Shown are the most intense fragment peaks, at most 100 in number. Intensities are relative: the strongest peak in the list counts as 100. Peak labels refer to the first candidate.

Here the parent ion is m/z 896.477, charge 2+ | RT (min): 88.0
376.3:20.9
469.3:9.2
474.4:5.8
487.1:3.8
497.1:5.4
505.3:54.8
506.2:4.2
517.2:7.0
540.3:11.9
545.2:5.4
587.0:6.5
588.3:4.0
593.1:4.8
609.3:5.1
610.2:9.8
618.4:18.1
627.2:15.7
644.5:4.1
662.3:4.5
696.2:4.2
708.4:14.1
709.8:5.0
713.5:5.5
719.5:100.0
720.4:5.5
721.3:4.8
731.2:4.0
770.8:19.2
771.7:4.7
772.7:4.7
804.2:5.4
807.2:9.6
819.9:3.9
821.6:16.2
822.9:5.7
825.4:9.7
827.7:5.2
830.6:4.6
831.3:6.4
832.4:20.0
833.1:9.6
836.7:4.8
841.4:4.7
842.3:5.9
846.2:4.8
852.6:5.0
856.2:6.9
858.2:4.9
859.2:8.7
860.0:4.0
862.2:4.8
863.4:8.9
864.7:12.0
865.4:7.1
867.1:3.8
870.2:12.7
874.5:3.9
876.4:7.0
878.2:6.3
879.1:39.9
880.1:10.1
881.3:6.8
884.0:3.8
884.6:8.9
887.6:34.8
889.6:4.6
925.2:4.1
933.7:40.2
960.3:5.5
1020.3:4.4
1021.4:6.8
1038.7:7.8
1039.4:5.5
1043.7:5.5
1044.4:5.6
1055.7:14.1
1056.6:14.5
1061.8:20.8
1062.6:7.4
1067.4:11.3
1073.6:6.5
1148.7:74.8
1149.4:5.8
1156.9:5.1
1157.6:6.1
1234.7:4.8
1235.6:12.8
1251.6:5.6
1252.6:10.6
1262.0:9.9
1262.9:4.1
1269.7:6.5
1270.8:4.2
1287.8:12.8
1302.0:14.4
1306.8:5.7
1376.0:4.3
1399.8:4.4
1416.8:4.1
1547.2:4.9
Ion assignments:
m/z 719.5: y4
m/z 1148.7: y8
m/z 505.3: y2
m/z 933.7: y6
m/z 887.6: p-18(2+)
m/z 376.3: y1
m/z 1061.8: y7
m/z 832.4: y5
m/z 618.4: y3
m/z 627.2: b6-17
m/z 1056.6: b10-17
m/z 1055.7: b10-18
m/z 1287.8: b12
m/z 1262.0: y9
m/z 859.2: b8
m/z 1062.6: y7 M+1
m/z 1073.6: b10
m/z 1269.7: b12-18
m/z 1157.6: b11-17
m/z 842.3: b8-17
m/z 720.4: y4 M+1
m/z 1043.7: y7-18
m/z 841.4: b8-18
m/z 1399.8: b13-17
m/z 1270.8: b12-18 M+1
m/z 506.2: y2 M+1
m/z 644.5: b6
m/z 1416.8: b13
m/z 1262.9: y9 M+1
m/z 860.0: b8 M+1
Best hit: MNGNNLSQTITIEK(+229.16), 99%
Molecular formula: C72[13C]4H131N20[15N]O26S
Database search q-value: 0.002
Protein match: Ubiquitinconjugating enzyme subfamily protein (PAPYR_6789, A0ABQ8UK41)
Position in protein: 1038-1051
Species: Paratrimastix pyriformis
Residues whose order the peaks leave open: M1-N5

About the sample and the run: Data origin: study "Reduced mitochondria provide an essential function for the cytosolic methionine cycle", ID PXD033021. Taxon: Paratrimastix pyriformis. Sample details: material: cells; tmt channels: differential centrifugation subcellular fractions (LOPIT). Proteins were digested with trypsin. Spectra were acquired by CID fragmentation; the instrument was Orbitrap Fusion. Low-resolution MS/MS; allow 0.5 m/z on fragment masses.